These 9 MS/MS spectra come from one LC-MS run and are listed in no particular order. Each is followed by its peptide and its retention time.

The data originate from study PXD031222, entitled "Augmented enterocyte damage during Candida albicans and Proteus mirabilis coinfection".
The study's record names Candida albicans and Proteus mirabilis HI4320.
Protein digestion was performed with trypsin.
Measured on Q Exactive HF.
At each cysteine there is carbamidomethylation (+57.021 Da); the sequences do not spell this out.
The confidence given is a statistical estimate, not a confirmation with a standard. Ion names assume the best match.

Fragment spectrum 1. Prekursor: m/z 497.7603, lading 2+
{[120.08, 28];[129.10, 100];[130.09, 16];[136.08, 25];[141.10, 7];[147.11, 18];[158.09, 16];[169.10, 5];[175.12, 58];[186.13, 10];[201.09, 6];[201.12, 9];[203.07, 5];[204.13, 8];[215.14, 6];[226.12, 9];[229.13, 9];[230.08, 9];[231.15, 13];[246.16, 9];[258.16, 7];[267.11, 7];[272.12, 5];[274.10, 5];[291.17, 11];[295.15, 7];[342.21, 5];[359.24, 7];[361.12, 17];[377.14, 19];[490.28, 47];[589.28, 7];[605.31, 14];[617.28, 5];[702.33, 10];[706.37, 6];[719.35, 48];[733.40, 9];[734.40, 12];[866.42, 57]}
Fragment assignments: F immonium (120.08), y1-NH3 (158.09), y1 (175.12), y2-NH3 (229.13), int(ND) (230.08), y2 (246.16), b2-H2O (258.16), y3-NH3 (342.21), y3 (359.24), int(NDM) (361.12), int(FND) (377.14), y4 (490.28), y5 (605.31), y6-NH3 (702.33), y6 (719.35), y7 (866.42)
Plausible peptides:
1. KFNDMIAR: confident, 99%
tR = 25.3 min

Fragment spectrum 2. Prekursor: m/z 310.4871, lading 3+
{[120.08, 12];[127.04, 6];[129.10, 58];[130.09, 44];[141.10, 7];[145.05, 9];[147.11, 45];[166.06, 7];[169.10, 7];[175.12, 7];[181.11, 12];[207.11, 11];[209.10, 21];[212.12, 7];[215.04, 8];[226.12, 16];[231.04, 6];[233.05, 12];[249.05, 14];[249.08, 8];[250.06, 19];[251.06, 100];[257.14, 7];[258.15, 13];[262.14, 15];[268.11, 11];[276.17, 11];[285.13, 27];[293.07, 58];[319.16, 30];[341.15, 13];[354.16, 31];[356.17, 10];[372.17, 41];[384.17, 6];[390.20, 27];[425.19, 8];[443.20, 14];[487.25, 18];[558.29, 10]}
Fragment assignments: F immonium (120.08), y1-H2O (129.10), y1-NH3 (130.09), y1 (147.11), a2 (207.11), int(PAG) (226.12), y2 (262.14), y3 (319.16), int(PAGD) (341.15), b3-H2O (354.16), int(FHA) (356.17), b3 (372.17), y4 (390.20), b4-H2O (425.19), b4 (443.20), y5 (487.25), y6 (558.29)
Plausible peptides:
1. SFHAPAGDK: confident, 99%
tR = 10.7 min

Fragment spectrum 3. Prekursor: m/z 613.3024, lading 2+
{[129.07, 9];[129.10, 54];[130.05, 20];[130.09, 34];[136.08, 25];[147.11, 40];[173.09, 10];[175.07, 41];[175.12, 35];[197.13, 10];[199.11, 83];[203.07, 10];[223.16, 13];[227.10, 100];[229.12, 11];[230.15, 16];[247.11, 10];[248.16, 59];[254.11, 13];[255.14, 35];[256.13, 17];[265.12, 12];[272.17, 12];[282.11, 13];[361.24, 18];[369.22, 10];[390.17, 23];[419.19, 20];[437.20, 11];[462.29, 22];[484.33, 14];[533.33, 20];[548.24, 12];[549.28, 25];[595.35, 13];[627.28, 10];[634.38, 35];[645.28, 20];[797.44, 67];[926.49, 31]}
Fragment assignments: y1-H2O (129.10), y1-NH3 (130.09), Y immonium (136.08), y1 (147.11), int(TA) (173.09), a2 (175.07), int(PE-CO) (199.11), b2 (203.07), int(PE) (227.10), y2-H2O (230.15), int(YT-H2O) (247.11), y2 (248.16), int(YT) (265.12), b3-H2O (282.11), y3 (361.24), int(PEY) (390.17), int(YTAT) (437.20), y4 (462.29), y5 (533.33), y6 (634.38), y7 (797.44), y8 (926.49)
Plausible peptides:
1. DSPEYTATITK: confident, 99%
tR = 34.7 min

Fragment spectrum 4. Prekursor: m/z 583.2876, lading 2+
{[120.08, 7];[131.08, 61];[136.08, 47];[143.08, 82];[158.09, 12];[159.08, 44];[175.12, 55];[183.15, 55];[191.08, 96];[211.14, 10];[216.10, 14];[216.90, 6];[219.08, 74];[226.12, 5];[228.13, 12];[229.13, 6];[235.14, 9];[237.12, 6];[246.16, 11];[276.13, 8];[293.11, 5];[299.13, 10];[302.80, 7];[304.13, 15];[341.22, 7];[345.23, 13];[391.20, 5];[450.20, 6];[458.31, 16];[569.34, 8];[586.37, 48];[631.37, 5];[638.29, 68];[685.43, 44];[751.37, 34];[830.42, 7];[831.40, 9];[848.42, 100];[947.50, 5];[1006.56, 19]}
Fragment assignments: Y immonium (136.08), y1-NH3 (158.09), y1 (175.12), int(PI-CO) (183.15), a2 (191.08), int(PI) (211.14), b2 (219.08), int(YE) (293.11), y3-NH3 (450.20), y5 (638.29), y6 (751.37), y7-H2O (830.42), y7-NH3 (831.40), y7 (848.42), y8 (947.50)
Plausible peptides:
1. SMVPIGNYER: confident, 99%
Probable second peptide in the scan: SAGTYVQIVAR (2+), giving b2 (159.08), b3 (216.10), y2 (246.16), y3 (345.23), y4 (458.31), y5 (586.37), y6 (685.43), y9 (1006.56)
tR = 50.6 min

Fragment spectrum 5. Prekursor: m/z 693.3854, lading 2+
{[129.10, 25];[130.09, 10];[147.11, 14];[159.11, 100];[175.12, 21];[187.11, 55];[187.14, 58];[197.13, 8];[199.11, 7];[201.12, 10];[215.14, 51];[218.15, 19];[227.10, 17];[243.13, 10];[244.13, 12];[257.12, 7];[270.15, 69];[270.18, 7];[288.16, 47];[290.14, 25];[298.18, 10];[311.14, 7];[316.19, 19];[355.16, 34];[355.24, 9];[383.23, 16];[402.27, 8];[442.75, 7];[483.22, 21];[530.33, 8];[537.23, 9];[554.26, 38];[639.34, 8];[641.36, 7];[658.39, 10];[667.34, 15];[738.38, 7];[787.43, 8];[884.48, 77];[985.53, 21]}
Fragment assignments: y1-H2O (129.10), y1-NH3 (130.09), y1 (147.11), a2 (159.11), b2 (187.11), int(TL-CO) (187.14), int(TL-H2O) (197.13), int(TP) (199.11), y2-NH3 (201.12), int(TL) (215.14), y2 (218.15), int(PE) (227.10), int(QQ) (257.12), b3-H2O (270.15), b3 (288.16), int(TLT-H2O) (298.18), int(TLT) (316.19), int(PEQ) (355.16), b4-H2O (383.23), y4 (402.27), y8^2 (442.75), int(PEQQ) (483.22), y5 (530.33), int(PEQQA) (554.26), y6-NH3 (641.36), y6 (658.39), int(PEQQAI) (667.34), y7 (787.43), y8 (884.48), y9 (985.53)
Plausible peptides:
1. SVTLTPEQQAIAK: confident, 99%
tR = 46.2 min

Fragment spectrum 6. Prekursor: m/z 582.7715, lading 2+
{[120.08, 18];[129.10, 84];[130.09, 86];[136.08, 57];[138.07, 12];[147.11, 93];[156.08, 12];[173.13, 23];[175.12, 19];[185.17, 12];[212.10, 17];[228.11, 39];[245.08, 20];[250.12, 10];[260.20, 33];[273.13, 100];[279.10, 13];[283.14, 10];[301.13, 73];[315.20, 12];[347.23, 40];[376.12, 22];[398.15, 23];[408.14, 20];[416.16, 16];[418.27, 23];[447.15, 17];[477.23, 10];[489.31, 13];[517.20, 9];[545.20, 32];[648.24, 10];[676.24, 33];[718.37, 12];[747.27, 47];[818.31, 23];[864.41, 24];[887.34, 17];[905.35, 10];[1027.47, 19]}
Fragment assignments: y1-H2O (129.10), y1-NH3 (130.09), Y immonium (136.08), y1 (147.11), int(DE) (245.08), y2 (260.20), a2 (273.13), int(YD) (279.10), b2 (301.13), y3 (347.23), int(DEM) (376.12), b3-H2O (398.15), int(YDE) (408.14), b3 (416.16), y4 (418.27), int(DEMA) (447.15), y5 (489.31), a4 (517.20), b4 (545.20), a5 (648.24), b5 (676.24), b6 (747.27), b7 (818.31), y8 (864.41), b8-H2O (887.34), b8 (905.35), y9 (1027.47)
Plausible peptides:
1. HYDEMAASLK: confident, 99%
tR = 26.0 min

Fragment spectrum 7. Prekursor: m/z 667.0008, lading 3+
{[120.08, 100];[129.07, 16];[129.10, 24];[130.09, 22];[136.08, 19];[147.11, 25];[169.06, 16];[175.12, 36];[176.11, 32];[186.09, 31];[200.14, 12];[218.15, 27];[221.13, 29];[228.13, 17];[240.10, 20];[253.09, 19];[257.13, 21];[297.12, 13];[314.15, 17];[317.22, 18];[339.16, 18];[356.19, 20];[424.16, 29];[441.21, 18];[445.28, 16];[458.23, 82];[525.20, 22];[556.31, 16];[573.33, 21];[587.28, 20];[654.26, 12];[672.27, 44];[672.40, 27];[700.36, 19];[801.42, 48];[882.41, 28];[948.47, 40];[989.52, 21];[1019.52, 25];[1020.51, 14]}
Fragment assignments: F immonium (120.08), y1-H2O (129.10), y1-NH3 (130.09), y1 (147.11), y2-H2O (200.14), y2 (218.15), a2 (221.13), y3 (317.22), int(VQQ) (356.19), int(GNHD) (424.16), y4 (445.28), y5-NH3 (556.31), y5 (573.33), b6-H2O (654.26), b6 (672.27), y6 (672.40), b8 (882.41), y9 (989.52)
Plausible peptides:
1. FTGNHDPLQSTEVQQVAK: confident, 99%
Probable second peptide in the scan: GQQAFTIEPGER (2+), giving y1 (175.12), b2 (186.09), b3 (314.15), y4 (458.23), y5 (587.28), y6 (700.36), y8 (948.47), y9 (1019.52)
tR = 45.1 min

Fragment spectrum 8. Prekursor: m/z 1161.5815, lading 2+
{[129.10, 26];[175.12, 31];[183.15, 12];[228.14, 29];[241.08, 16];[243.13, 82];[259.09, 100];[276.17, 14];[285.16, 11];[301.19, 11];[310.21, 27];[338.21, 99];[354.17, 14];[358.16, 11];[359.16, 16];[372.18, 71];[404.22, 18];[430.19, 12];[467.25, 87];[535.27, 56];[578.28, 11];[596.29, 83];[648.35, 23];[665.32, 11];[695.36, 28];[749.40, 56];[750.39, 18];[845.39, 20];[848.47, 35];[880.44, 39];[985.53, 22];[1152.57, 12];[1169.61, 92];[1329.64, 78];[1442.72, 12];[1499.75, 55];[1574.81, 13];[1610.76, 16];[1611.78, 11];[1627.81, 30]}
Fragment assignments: y1 (175.12), int(VQ) (228.14), int(EE-H2O) (241.08), int(LE) (243.13), int(EE) (259.09), y2 (276.17), int(VQG) (285.16), a3 (310.21), b3 (338.21), int(LEE-H2O) (354.17), int(EEV) (358.16), int(LEE) (372.18), y3 (404.22), b4 (467.25), y4 (535.27), b5-H2O (578.28), b5 (596.29), y5 (648.35), y11^2 (665.32), b6 (695.36), y6 (749.40), y7 (848.47), b8 (880.44), y8 (985.53), p-H2O^2 (1152.57), y10 (1169.61), y11 (1329.64), y12 (1442.72), y13 (1499.75), y14 (1627.81)
Plausible peptides:
1. [Gln->pyro-Glu]-QLLEEVQGICPSHVTIMQTR: confident, 99%
tR = 151.9 min

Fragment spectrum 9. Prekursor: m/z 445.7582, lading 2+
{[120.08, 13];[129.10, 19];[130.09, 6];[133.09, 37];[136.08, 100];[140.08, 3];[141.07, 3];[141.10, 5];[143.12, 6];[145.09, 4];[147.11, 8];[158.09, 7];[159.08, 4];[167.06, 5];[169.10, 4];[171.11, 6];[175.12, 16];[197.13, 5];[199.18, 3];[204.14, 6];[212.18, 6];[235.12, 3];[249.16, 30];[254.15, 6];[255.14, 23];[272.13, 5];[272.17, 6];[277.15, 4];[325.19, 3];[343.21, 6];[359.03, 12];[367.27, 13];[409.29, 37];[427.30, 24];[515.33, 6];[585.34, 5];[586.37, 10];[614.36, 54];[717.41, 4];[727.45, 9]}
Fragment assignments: Y immonium (136.08), int(AP-CO) (141.10), int(LG-CO) (143.12), y1-NH3 (158.09), int(AP) (169.10), int(LG) (171.11), y1 (175.12), a2 (249.16), y2-NH3 (255.14), y2 (272.17), b2 (277.15), y3 (343.21), y6 (614.36), y7 (727.45)
Plausible peptides:
1. YLGLTAPR: confident, 99%
tR = 49.2 min